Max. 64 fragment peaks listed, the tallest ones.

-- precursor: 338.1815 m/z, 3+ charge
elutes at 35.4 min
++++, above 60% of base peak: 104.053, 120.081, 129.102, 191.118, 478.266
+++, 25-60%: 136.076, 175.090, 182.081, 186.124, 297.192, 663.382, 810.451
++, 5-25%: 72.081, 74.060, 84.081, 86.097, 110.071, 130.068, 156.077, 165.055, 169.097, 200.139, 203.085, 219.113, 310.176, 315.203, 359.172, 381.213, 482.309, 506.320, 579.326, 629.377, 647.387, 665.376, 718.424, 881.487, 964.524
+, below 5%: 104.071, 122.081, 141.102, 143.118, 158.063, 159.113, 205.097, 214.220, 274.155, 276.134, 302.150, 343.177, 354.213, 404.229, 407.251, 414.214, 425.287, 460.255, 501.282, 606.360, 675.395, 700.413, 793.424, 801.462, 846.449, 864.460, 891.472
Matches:
- MAFGKPAKY, confident
Formula: C48H73N11O11S; Cleavages seen: 8 of 8; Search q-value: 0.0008; Protein match: Transmembrane protein 222 (TMEM222, Q9H0R3); Location: 97-105; Measured neutral mass: 1011.523 Da; Residues whose order the peaks leave open: none
What each peak is: {"182.081": "y1", "310.176": "y2", "381.213": "y3", "478.266": "y4", "606.360": "y5", "663.382": "y6", "810.451": "y7", "881.487": "y8", "203.085": "b2", "460.255": "y4-H2O", "793.424": "y7-NH3", "864.460": "y8-NH3", "343.177": "b7-H2O^2", "175.090": "a2", "141.102": "PA-CO internal", "169.097": "PA internal", "186.124": "GK internal", "191.118": "AF-CO internal", "200.139": "AK internal", "205.097": "FG internal", "219.113": "AF internal", "276.134": "AFG internal", "297.192": "KPA internal", "354.213": "GKPA internal", "404.229": "AFGK internal", "425.287": "KPAK internal", "84.081": "immonium K-NH3", "104.053": "immonium M", "120.081": "immonium F", "136.076": "immonium Y"}

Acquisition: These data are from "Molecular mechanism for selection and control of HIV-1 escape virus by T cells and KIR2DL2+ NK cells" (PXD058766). The study's record names Homo sapiens and Human immunodeficiency virus 1. Sample details: strain: CD4.221-C*12:02; material: B lymphoblastoid cells; treatment: HIV-1 NL4-3 PolV472A infection; genotype: virus Pol V472A mutant; time: 3 days post infection; extract: HLA class I peptides (W6/32 immunoprecipitation); fraction: odd fraction pool. No protease was added before measurement. For these measurements the instrument was Q Exactive HF.